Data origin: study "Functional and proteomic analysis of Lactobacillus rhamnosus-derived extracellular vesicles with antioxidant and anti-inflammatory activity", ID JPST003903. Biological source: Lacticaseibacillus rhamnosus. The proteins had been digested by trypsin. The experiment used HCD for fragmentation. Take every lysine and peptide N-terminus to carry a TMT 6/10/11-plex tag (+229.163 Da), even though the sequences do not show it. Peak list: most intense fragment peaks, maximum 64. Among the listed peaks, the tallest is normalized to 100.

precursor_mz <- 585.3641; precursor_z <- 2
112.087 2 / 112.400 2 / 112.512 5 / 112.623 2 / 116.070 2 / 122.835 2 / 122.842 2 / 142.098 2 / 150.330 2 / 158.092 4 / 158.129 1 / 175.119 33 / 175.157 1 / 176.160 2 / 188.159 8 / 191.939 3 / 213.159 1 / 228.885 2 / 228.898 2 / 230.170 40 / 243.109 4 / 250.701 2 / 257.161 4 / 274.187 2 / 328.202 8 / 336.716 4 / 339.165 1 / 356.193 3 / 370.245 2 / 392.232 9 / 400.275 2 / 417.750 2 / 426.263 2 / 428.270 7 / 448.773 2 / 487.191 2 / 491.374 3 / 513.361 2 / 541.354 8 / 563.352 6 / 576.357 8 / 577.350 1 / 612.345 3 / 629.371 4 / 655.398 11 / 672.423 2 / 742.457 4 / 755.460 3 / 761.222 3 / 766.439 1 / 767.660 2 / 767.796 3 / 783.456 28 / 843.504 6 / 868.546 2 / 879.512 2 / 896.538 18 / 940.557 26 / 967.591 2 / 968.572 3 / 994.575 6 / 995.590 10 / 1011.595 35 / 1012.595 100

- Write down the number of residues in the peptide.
  Residues: 8.

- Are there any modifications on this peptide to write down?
  The answer is no.

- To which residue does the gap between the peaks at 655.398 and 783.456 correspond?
  The two peaks differ by 128.058; this matches glutamine (Q), residue mass 128.059.

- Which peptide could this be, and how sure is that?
  PTINQLVR
Estimated confidence: confident
Also possible: none

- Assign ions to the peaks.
  175.12 = y1; 274.19 = y2; 629.37 = y5; 742.46 = y6; 843.50 = y7; 428.27 = b2; 541.35 = b3; 655.40 = b4; 783.46 = b5; 896.54 = b6; 158.09 = y1-NH3; 257.16 = y2-NH3; 370.25 = y3-NH3; 612.35 = y5-NH3; 879.51 = b6-NH3; 400.28 = a2; 513.36 = a3; 755.46 = a5; 868.55 = a6; 576.36 = prec-H2O^2; 356.19 = int(INQ); 112.09 = Imm-R-NH3; 230.17 = cleaved tag

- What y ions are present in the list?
  y1, y2, y5, y6 and y7.